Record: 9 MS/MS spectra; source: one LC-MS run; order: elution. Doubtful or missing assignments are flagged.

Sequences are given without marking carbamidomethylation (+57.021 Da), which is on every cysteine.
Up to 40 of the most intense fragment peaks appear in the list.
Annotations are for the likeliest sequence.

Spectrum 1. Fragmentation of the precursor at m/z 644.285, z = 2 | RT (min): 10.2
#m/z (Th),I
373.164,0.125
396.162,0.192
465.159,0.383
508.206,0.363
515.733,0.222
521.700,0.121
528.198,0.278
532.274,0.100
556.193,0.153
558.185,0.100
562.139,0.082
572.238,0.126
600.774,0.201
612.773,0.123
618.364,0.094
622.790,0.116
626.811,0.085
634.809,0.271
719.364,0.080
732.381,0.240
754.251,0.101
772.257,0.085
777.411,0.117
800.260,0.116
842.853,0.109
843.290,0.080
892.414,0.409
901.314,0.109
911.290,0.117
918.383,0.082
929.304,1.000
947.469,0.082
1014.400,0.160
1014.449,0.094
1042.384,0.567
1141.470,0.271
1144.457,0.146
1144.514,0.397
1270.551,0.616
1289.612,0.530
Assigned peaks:
b5: 396.162
b9++: 465.159
b10++: 521.700
a6: 528.198
b6: 556.193
y11++: 600.774
y6: 732.381
b8: 800.260
y7: 892.414
a9: 901.314
b9-H2O: 911.290
b9: 929.304
a10: 1014.400
b10: 1042.384
b11: 1141.470
Best candidate: SGGGHCDEEIVK
Chance of being right: 99%
Bonds covered: 7 of 11
Residues the ladder does not order: G2-H5, D7-E8

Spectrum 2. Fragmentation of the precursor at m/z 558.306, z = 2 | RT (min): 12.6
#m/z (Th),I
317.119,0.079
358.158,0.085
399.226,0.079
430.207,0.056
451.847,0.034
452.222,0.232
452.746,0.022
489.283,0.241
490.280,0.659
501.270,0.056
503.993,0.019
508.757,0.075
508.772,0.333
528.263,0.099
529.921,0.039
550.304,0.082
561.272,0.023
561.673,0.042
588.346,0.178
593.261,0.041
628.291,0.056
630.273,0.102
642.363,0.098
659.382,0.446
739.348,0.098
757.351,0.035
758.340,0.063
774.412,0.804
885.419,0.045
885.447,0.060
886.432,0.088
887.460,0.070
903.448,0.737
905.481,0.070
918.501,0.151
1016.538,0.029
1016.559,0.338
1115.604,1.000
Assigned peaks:
int. IED: 358.158
y4: 489.283
y9++: 508.772
b5: 528.263
y5: 588.346
y6-NH3: 642.363
y6: 659.382
y7: 774.412
y8-H2O: 885.447
y8-NH3: 886.432
y8: 903.448
y9: 1016.538
p: 1115.604
Best candidate: VIEDAVGREK
Chance of being right: 99%
Bonds covered: 6 of 9
Residues the ladder does not order: G7-K10

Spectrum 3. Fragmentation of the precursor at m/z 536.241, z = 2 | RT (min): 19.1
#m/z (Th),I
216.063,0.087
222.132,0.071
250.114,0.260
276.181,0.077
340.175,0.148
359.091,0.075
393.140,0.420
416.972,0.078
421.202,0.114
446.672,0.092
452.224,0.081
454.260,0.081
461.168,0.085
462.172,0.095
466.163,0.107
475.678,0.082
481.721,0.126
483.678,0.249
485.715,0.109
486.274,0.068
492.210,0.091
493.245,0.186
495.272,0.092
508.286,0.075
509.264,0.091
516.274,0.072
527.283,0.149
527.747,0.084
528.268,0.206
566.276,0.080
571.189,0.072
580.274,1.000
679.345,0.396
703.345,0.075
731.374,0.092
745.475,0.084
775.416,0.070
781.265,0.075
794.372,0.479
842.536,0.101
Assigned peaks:
y7++: 340.175
b3: 393.140
b4: 492.210
y5: 493.245
y6-CH4SO: 516.274
y6: 580.274
y7: 679.345
y8: 794.372
Best candidate: NYDVSGAM[Oxidation]AK
Chance of being right: 90%
Bonds covered: 4 of 9
Residues the ladder does not order: N1-Y2, G6-K10

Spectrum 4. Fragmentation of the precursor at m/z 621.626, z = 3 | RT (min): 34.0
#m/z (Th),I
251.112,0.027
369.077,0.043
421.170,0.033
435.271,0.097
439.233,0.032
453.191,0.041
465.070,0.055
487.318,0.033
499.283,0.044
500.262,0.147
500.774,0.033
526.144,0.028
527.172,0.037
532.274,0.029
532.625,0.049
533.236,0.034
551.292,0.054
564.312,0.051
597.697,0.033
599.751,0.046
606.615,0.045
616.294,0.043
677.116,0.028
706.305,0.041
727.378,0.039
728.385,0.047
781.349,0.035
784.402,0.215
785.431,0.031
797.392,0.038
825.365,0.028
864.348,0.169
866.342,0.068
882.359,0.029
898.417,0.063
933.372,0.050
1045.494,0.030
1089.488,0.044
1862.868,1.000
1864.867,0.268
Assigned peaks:
y3: 435.271
y8++: 500.262
y4: 564.312
y5: 727.378
y6: 784.402
b7: 864.348
b8-H2O: 933.372
p: 1862.868
Best candidate: GYQRDEDSKGYEIFR
Chance of being right: 90%
Bonds covered: 5 of 14
Residues the ladder does not order: G1-D7, S8-K9, I13-R15

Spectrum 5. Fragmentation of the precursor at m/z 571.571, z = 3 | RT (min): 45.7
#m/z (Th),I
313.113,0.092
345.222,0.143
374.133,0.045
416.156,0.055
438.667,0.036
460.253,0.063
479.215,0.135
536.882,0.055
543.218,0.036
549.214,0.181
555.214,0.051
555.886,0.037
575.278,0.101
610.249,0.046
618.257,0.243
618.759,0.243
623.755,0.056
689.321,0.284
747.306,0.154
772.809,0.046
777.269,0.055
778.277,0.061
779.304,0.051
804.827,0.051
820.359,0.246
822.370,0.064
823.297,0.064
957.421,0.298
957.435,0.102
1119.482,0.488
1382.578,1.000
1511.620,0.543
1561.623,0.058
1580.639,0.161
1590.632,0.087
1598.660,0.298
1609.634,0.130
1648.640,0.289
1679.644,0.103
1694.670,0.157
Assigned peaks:
b3-H2O: 313.113
y3: 345.222
int. DYH: 416.156
b7-NH3++: 438.667
y4: 460.253
y8++: 479.215
y5: 575.278
y10++: 618.257
y10++ M+1: 618.759
y6: 689.321
y12-H2O++: 747.306
y7: 820.359
y8: 957.421
y11: 1382.578
y12: 1511.620
y13-H2O: 1580.639
y13: 1598.660
Best candidate: NSEFDYHMNDDLGR
Chance of being right: 99%
Bonds covered: 10 of 13
Residues the ladder does not order: D5-Y6, L12-R14

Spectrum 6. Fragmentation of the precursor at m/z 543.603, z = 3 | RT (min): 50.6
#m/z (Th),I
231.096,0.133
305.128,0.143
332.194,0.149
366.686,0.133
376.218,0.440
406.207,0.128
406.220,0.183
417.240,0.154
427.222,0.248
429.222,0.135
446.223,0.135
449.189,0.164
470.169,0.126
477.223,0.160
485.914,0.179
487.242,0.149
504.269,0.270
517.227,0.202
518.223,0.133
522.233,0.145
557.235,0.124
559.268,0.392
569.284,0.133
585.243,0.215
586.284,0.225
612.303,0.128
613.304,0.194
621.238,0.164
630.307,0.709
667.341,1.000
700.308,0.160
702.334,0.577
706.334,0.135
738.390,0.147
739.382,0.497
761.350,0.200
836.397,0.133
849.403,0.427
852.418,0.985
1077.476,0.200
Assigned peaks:
b2: 231.096
y3: 376.218
b4-H2O: 427.222
y4-NH3: 487.242
y4: 504.269
b5: 559.268
b6-H2O: 612.303
b6: 630.307
y5: 667.341
y7: 852.418
Best candidate: TEITNAFNAYQTQK
Chance of being right: 99%
Bonds covered: 7 of 13
Residues the ladder does not order: T1-E2, I3-N5, N8-A9, T12-K14

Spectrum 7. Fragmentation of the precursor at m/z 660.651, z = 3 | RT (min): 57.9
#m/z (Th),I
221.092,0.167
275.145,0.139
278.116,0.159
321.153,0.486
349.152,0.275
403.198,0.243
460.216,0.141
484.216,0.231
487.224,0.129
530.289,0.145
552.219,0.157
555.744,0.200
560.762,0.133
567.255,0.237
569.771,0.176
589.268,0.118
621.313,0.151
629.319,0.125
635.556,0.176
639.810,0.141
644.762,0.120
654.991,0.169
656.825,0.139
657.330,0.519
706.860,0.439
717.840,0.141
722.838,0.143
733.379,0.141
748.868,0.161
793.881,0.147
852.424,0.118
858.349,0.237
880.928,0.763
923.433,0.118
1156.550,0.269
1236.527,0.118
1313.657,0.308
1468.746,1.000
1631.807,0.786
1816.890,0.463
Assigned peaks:
b2: 221.092
b3: 278.116
b4: 349.152
y9-H2O++: 569.771
y11++: 656.825
y5: 657.330
y9: 1156.550
y13: 1468.746
y14: 1631.807
y17: 1816.890
Best candidate: YGGAYGVGVQYAHEMLKH
Chance of being right: 90%
Bonds covered: 8 of 17
Residues the ladder does not order: G6-V7, G8-V9, Q10-H13, E14-H18

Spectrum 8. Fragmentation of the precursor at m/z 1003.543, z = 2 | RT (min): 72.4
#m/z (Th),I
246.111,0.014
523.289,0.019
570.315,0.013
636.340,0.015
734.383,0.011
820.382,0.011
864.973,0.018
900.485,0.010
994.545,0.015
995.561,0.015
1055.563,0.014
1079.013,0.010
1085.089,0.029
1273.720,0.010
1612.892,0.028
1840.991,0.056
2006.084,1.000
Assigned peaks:
y5: 636.340
b14-NH3++: 734.383
p-H2O++: 994.545
b10: 1055.563
b15: 1612.892
b17: 1840.991
p: 2006.084
Best candidate: KLALSGEELNTTINKDLF
Chance of being right: 60%
Alternative assignments: none of these [40%]

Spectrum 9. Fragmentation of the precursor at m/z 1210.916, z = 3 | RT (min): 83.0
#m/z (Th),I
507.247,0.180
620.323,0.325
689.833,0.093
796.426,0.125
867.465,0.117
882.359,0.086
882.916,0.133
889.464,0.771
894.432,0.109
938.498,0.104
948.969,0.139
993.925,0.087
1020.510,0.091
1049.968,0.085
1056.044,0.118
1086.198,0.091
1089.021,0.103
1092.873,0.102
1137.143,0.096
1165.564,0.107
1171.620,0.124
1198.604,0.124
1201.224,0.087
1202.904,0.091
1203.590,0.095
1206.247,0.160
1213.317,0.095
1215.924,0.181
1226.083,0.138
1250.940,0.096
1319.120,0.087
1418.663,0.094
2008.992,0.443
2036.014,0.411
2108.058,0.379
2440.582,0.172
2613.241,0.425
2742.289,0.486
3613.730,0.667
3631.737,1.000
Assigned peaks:
y5: 507.247
y6: 620.323
b7: 796.426
b8: 867.465
y9: 889.464
b9: 938.498
y11: 1165.564
b19: 2008.992
b20: 2108.058
b24: 2613.241
b25: 2742.289
Best candidate: IATIFSYAANEEQSAIGEIVDENFEPTALDSSAK
Chance of being right: 90%
Bonds covered: 10 of 33
Residues the ladder does not order: I1-Y7, N10-I19, D21-N23, P26-A28, D30-K34

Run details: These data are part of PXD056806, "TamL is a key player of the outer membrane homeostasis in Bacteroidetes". The sample derives from Flavobacterium johnsoniae. Sample conditions: medium: CYE medium. The protein sample was treated with trypsin for digestion. Instrument used: timsTOF Pro.